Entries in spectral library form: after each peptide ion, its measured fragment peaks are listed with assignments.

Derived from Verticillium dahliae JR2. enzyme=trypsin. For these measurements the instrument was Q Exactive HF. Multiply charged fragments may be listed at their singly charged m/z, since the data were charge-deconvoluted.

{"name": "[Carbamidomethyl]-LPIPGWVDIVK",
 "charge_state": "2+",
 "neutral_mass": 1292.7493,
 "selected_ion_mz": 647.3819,
 "ms2": [[98.10, 79], [120.08, 40], [129.10, 59, "y1-H2O"], [130.09, 23, "y1-NH3"], [133.09, 37], [136.08, 28], [139.09, 29], [143.12, 706, "a1"], [147.11, 56, "y1"], [159.09, 41, "immonium W"], [175.12, 21], [183.15, 249, "int. PI-CO"], [195.15, 51], [204.13, 24], [211.14, 96, "int. PI"], [223.14, 96], [240.17, 102, "a2"], [246.18, 32, "y2"], [251.14, 50], [268.17, 132, "b2"], [308.23, 28], [336.23, 24], [341.16, 48, "int. PGW"], [359.26, 31, "y3"], [381.25, 42, "b3"], [440.23, 54, "int. PGWV"], [474.29, 47, "y4"], [509.25, 52], [537.25, 58], [555.26, 167, "int. PGWVD"], [573.36, 26, "y5"], [640.34, 29], [668.34, 84, "int. PGWVDI"], [767.41, 75], [816.46, 49, "y7"], [913.51, 1000, "y8"], [1026.60, 52, "y9"], [1027.59, 25], [1123.65, 175, "y10"], [1275.61, 16]]}
Estimated confidence: 85%

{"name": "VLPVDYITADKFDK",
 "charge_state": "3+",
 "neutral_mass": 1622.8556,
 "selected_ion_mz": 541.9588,
 "ms2": [[120.08, 361, "immonium F"], [129.10, 275, "y1-H2O"], [130.09, 125, "y1-NH3"], [136.08, 171, "immonium Y"], [143.12, 49], [147.11, 164, "y1"], [157.13, 92], [169.13, 818, "int. PV-CO"], [171.08, 43], [175.12, 68], [185.13, 99], [185.16, 1000, "a2"], [197.13, 250, "int. PV"], [198.09, 131], [213.16, 291, "b2"], [235.12, 43], [244.13, 43, "y2-H2O"], [251.10, 134, "int. DY-CO"], [262.14, 42, "y2"], [279.10, 128, "int. DY"], [312.16, 645, "int. PVD"], [378.17, 44, "int. VDY"], [392.18, 44, "y3-NH3"], [409.21, 123, "y3"], [447.22, 267], [475.22, 472, "int. PVDY"], [537.30, 203, "y4"], [588.30, 41, "int. PVDYI"], [652.33, 161, "y5"], [678.30, 69], [685.42, 111], [706.37, 66, "y12++"], [723.37, 220, "y6"], [824.41, 648, "y7"], [937.50, 227, "y8"], [1082.59, 64], [1100.55, 86, "y9"], [1215.58, 331, "y10"], [1314.65, 50, "y11"], [1411.71, 60, "y12"]]}
Estimated confidence: 99%

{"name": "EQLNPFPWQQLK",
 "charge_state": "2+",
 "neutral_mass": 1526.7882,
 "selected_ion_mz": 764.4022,
 "ms2": [[120.08, 158, "immonium F"], [129.07, 195], [129.10, 113, "y1-H2O"], [130.09, 78, "y1-NH3"], [136.08, 98], [143.12, 598], [147.08, 85], [147.11, 131, "y1"], [200.14, 114, "int. LN-CO"], [212.10, 154, "int. NP"], [217.13, 143, "int. PF-CO"], [228.13, 475, "int. LN"], [240.10, 597, "b2-H2O"], [245.13, 85, "int. PF"], [258.11, 467, "b2"], [297.16, 200], [315.17, 107], [325.19, 135, "int. LNP"], [353.18, 241, "b3-H2O"], [371.19, 90], [396.22, 93], [412.20, 150, "int. PWQ"], [422.20, 161], [482.26, 120], [516.32, 78, "y4"], [540.26, 124, "int. PWQQ"], [653.34, 123, "int. PWQQL"], [717.39, 77], [781.41, 114], [799.45, 1000, "y6"], [866.47, 110], [927.53, 350], [946.51, 163, "y7"], [1043.57, 895, "y8"], [1067.53, 109], [1113.60, 155], [1157.60, 218, "y9"], [1168.57, 88], [1270.69, 98, "y10"], [1356.71, 82]]}
Estimated confidence: 99%